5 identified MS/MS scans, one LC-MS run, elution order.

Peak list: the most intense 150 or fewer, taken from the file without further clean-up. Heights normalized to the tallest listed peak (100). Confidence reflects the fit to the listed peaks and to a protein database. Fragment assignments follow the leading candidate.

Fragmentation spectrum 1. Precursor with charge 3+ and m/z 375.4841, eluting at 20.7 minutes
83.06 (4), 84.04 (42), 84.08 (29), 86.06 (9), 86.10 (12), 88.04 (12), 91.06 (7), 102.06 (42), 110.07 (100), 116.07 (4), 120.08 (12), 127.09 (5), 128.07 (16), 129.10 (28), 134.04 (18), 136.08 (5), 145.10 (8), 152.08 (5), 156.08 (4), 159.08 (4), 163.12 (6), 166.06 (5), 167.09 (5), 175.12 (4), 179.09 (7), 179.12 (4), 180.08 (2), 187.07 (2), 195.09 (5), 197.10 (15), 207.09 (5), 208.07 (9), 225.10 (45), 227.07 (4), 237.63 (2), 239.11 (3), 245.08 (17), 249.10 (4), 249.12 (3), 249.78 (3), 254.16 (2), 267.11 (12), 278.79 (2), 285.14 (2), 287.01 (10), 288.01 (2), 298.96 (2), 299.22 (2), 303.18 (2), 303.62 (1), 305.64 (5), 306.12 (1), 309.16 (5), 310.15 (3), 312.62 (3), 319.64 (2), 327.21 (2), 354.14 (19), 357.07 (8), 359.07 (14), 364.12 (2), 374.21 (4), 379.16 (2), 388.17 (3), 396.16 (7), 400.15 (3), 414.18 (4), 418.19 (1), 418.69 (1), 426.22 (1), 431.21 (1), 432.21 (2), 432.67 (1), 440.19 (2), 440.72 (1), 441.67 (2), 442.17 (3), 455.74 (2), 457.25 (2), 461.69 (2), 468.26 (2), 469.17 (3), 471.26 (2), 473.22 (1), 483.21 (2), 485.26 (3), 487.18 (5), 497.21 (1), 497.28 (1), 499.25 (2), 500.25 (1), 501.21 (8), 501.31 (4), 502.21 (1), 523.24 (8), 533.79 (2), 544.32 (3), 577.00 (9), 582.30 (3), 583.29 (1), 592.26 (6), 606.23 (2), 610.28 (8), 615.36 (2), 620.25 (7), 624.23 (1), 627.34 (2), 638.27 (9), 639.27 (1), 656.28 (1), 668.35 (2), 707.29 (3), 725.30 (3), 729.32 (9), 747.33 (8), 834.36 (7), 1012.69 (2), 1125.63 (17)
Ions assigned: 84.04 -> E-18 immonium, 88.04 -> D immonium, 102.06 -> E immonium, 110.07 -> H immonium, 120.08 -> F immonium, 134.04 -> y1, 197.10 -> a2, 207.09 -> b2-18, 225.10 -> b2, 245.08 -> y2-18, 303.62 -> y5-18^2, 312.62 -> y5^2, 319.64 -> b5^2, 354.14 -> b3, 396.16 -> int(HEF-18), 400.15 -> y3, 414.18 -> int(HEF), 441.67 -> y7-18^2, 469.17 -> y4-18, 487.18 -> y4, 501.21 -> b4, 502.21 -> b4 isotope, 606.23 -> y5-18, 620.25 -> b5-18, 624.23 -> y5, 638.27 -> b5, 639.27 -> b5 isotope, 707.29 -> b6-18, 725.30 -> b6
Rank 1: SHEFHSHED
ID confidence: 0.99

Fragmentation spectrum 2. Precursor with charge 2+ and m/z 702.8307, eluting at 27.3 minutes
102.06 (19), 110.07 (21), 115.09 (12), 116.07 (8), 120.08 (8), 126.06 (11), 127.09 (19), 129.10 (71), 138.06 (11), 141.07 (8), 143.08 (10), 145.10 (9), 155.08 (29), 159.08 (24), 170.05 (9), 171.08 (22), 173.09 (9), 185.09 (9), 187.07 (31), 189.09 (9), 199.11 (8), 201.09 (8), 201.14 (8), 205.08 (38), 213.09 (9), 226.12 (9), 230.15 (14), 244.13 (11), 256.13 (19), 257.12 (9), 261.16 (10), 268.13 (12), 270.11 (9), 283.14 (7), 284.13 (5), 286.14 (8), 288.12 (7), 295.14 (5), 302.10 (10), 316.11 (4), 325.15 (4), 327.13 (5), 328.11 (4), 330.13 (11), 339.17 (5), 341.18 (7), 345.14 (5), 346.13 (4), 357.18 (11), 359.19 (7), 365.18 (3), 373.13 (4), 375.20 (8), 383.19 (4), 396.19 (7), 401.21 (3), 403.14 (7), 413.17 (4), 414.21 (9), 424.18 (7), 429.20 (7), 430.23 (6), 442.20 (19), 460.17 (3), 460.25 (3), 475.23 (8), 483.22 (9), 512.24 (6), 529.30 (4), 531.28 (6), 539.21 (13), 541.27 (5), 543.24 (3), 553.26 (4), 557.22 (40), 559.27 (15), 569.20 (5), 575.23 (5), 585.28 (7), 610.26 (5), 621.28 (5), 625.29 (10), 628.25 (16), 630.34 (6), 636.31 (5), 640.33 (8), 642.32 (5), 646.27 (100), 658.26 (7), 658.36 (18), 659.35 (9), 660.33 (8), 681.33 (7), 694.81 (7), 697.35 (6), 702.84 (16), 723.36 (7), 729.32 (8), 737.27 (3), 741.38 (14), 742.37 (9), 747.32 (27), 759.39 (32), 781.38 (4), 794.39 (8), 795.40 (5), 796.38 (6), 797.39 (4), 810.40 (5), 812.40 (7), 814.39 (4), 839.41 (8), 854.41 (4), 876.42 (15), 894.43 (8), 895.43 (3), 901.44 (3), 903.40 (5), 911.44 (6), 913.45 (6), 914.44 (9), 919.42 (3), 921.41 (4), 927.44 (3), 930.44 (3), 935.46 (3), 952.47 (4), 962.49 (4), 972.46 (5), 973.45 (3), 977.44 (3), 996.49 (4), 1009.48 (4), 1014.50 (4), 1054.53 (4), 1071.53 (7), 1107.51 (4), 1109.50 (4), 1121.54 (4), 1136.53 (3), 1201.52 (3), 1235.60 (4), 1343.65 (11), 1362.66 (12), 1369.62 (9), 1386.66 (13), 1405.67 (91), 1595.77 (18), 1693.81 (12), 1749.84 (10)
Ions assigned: 102.06 -> E immonium, 187.07 -> y2-18, 205.08 -> y2, 230.15 -> b2, 256.13 -> int(TPG), 270.11 -> int(TGE-18), 288.12 -> int(TGE), 302.10 -> int(GED), 316.11 -> y3-18, 330.13 -> int(EAE), 341.18 -> b3-18, 345.14 -> int(GTGE), 357.18 -> int(TPGT), 359.19 -> b3, 373.13 -> y4-18, 401.21 -> int(AEVT), 403.14 -> int(TGED), 429.20 -> int(EAEV), 430.23 -> b4, 442.20 -> int(PGTGE), 531.28 -> a5, 541.27 -> b5-18, 557.22 -> int(PGTGED), 559.27 -> b5, 628.25 -> y7-18, 640.33 -> b6-18, 646.27 -> y7, 741.38 -> b7-18, 742.37 -> b7-17, 747.32 -> y8, 759.39 -> b7, 839.41 -> b8-17, 913.45 -> b9, 1014.50 -> b10, 1071.53 -> b11
Rank 1: TKEAEVTPGTGEDA
ID confidence: 0.99

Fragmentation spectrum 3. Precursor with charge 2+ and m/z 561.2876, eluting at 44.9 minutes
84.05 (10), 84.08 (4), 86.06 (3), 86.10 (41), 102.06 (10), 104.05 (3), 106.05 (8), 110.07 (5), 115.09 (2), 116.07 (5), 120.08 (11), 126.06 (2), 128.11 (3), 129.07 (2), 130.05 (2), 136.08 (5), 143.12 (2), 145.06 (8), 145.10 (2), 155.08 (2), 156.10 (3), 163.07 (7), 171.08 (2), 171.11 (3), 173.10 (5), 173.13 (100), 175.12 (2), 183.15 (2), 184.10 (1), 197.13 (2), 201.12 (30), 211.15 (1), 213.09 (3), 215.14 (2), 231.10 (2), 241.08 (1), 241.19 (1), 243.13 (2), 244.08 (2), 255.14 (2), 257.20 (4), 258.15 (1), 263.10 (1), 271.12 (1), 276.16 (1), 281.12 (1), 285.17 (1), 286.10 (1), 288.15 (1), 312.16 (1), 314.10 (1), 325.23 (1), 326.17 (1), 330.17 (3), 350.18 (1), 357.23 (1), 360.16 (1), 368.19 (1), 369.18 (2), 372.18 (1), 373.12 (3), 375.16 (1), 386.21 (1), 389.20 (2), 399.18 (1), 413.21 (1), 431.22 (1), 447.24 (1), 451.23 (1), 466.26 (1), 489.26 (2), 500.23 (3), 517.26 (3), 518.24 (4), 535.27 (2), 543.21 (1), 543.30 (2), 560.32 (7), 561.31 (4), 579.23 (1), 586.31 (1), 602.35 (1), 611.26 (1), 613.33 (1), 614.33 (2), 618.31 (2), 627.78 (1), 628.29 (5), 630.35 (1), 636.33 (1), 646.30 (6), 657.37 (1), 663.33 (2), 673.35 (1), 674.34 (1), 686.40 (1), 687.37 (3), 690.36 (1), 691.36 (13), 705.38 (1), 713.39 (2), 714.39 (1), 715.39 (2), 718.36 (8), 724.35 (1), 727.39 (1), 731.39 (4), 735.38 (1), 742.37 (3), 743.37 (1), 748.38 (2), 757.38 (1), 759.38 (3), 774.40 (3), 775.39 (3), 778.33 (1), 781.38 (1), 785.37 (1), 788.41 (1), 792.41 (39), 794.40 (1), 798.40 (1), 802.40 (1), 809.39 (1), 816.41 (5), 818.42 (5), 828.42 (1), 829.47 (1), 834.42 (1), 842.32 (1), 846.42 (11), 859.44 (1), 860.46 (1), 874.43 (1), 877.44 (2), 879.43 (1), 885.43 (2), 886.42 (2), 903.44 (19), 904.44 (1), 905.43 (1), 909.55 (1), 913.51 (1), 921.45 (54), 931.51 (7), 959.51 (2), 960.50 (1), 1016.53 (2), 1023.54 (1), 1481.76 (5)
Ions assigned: 84.05 -> E-18 immonium, 86.10 -> L/I immonium, 102.06 -> E immonium, 104.05 -> M immonium, 106.05 -> y1, 143.12 -> int(LG-28), 145.06 -> y2-18, 163.07 -> y2, 171.11 -> int(LG), 173.13 -> a2, 201.12 -> b2, 213.09 -> int(ET-18), 215.14 -> int(LE-28), 231.10 -> int(ET), 243.13 -> int(LE), 258.15 -> y3-18, 276.16 -> y3, 285.17 -> int(RQ), 288.15 -> int(MR), 312.16 -> b3-18, 330.17 -> b3, 386.21 -> y4-18, 389.20 -> int(TMR), 413.21 -> b4-18, 431.22 -> b4, 517.26 -> int(TMRQ), 518.24 -> int(ETMR), 673.35 -> y6-18, 674.34 -> y6-17, 690.36 -> a6, 691.36 -> y6, 718.36 -> b6, 774.40 -> y7-18, 775.39 -> y7-17, 792.41 -> y7, 818.42 -> a7, 846.42 -> b7, 903.44 -> y8-18, 904.44 -> y8-18 isotope, 921.45 -> y8, 931.51 -> a8, 959.51 -> b8, 1016.53 -> b9
Rank 1: SLETMRQLGS
ID confidence: 0.99

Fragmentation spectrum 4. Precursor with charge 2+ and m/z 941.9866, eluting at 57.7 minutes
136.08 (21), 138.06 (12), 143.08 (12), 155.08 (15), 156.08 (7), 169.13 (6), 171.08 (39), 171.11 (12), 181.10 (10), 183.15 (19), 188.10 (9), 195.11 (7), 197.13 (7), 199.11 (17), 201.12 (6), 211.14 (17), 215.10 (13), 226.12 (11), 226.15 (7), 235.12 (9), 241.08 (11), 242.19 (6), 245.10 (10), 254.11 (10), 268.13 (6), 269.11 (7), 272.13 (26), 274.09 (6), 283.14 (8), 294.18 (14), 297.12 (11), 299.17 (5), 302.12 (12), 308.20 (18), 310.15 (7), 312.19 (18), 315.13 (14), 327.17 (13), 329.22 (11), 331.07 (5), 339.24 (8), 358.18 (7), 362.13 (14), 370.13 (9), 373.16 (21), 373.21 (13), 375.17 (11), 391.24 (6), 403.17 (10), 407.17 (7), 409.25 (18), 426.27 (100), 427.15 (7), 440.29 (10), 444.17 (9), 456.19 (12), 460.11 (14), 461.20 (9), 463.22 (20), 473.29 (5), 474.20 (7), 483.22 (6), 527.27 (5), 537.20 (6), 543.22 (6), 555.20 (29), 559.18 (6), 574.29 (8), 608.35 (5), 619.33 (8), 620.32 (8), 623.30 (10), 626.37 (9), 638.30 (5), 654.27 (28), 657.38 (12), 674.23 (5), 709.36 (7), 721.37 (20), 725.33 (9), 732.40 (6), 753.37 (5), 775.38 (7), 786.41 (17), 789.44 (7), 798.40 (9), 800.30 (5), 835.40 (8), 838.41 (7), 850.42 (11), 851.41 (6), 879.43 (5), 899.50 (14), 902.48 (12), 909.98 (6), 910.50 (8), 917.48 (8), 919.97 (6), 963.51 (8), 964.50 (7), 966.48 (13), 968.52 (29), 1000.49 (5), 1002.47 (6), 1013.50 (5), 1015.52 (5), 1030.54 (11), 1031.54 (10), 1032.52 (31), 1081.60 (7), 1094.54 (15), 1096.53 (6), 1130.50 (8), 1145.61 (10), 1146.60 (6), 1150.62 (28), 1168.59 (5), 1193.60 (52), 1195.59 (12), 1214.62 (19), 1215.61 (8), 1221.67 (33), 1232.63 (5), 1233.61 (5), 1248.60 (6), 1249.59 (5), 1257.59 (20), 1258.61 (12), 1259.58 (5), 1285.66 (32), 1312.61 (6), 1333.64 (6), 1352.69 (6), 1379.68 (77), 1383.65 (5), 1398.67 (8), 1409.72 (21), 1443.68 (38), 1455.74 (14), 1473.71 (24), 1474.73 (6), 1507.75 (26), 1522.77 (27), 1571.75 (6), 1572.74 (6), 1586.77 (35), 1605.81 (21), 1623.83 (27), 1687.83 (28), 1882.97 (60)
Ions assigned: 136.08 -> Y immonium, 171.11 -> a2, 181.10 -> b2-18, 199.11 -> b2, 294.18 -> b3-18, 312.19 -> b3, 440.29 -> b4, 463.22 -> y4, 608.35 -> b5-18, 619.33 -> y5, 626.37 -> b5, 732.40 -> y6, 789.44 -> b6, 879.43 -> y7, 902.48 -> y8-64, 909.98 -> precursor-64^2, 917.48 -> b7, 966.48 -> y8, 1094.54 -> y9, 1193.60 -> y10-64, 1257.59 -> y10, 1379.68 -> y11-64, 1443.68 -> y11, 1571.75 -> y12
Rank 1: TPLKWYQSM[Oxidation]IRPPYS
ID confidence: 0.90

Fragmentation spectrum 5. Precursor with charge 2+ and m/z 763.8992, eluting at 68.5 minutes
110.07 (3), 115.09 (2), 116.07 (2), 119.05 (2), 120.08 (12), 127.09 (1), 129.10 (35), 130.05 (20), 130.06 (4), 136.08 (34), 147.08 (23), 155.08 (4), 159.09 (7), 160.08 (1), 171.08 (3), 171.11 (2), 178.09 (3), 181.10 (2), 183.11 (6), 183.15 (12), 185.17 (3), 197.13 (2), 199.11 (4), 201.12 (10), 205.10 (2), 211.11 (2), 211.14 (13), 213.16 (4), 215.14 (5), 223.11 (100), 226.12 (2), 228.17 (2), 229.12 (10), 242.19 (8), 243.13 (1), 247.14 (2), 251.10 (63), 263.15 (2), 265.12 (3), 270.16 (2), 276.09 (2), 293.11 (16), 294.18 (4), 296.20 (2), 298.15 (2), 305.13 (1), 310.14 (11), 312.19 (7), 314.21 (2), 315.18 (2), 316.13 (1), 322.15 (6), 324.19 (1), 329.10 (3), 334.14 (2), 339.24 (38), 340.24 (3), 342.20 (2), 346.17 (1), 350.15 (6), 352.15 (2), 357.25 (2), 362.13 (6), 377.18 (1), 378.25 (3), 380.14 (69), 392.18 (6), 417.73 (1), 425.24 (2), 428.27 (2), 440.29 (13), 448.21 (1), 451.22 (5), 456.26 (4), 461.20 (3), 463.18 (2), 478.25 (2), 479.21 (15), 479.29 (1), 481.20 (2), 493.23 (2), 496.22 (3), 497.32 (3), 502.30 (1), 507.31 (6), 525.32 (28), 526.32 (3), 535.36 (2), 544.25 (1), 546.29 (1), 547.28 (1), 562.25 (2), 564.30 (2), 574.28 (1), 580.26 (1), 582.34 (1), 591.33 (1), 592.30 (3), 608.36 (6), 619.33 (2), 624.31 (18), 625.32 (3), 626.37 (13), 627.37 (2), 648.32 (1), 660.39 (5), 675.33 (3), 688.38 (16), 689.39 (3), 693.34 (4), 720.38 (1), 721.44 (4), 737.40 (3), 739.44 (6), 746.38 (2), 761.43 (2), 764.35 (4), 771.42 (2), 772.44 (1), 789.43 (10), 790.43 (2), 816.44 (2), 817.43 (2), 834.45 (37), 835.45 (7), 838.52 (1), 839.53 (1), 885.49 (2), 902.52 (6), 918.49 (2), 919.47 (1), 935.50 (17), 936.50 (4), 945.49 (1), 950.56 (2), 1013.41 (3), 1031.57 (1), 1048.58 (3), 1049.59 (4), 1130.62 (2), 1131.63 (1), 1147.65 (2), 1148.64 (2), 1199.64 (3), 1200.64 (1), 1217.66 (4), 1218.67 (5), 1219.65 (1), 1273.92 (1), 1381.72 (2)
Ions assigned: 130.05 -> y1-17, 136.08 -> Y immonium, 147.08 -> y1, 159.09 -> W immonium, 171.11 -> int(TP-28), 181.10 -> int(TP-18), 183.15 -> int(PL-28), 185.17 -> int(VL-28), 197.13 -> int(LT-18), 199.11 -> int(TP), 201.12 -> int(EV-28), 211.11 -> int(EV-18), 211.14 -> int(PL), 213.16 -> int(VL), 215.14 -> int(LT), 223.11 -> a2, 229.12 -> int(EV), 242.19 -> int(LK), 251.10 -> b2, 293.11 -> y2-17, 294.18 -> int(LTP-18), 296.20 -> int(VLT-18), 310.14 -> y2, 312.19 -> int(LTP), 314.21 -> int(VLT), 315.18 -> int(KW), 322.15 -> int(WY-28), 324.19 -> int(EVL-18), 339.24 -> int(PLK), 340.24 -> int(PLK) isotope, 342.20 -> int(EVL), 350.15 -> int(WY), 352.15 -> a3, 362.13 -> b3-18, 380.14 -> b3, 392.18 -> int(YEV), 417.73 -> y6^2, 428.27 -> int(LKW), 440.29 -> int(TPLK), 451.22 -> a4, 461.20 -> b4-18, 478.25 -> int(KWY), 479.21 -> b4, 496.22 -> y3, 525.32 -> int(PLKW), 526.32 -> int(PLKW) isotope, 564.30 -> a5, 574.28 -> b5-18, 592.30 -> b5, 624.31 -> y4, 625.32 -> y4 isotope, 675.33 -> b6-18, 688.38 -> int(PLKWY), 689.39 -> int(PLKWY) isotope, 693.34 -> b6, 720.38 -> y11^2, 737.40 -> y5, 834.45 -> y6, 835.45 -> y6 isotope, 935.50 -> y7, 936.50 -> y7 isotope, 1031.57 -> b9, 1048.58 -> y8, 1130.62 -> y9-17, 1131.63 -> y9-17 isotope, 1147.65 -> y9, 1199.64 -> b10-18, 1200.64 -> b10-18 isotope, 1217.66 -> b10
Rank 1: SYEVLTPLKWYQ
ID confidence: 0.99

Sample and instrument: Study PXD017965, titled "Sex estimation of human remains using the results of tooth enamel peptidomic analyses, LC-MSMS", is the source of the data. This one is from Homo sapiens. Sample details: material: tooth enamel (archaeological remains). The peptides went into the measurement without being digested by a protease. The mass spectrometer used for acquisition was Q Exactive.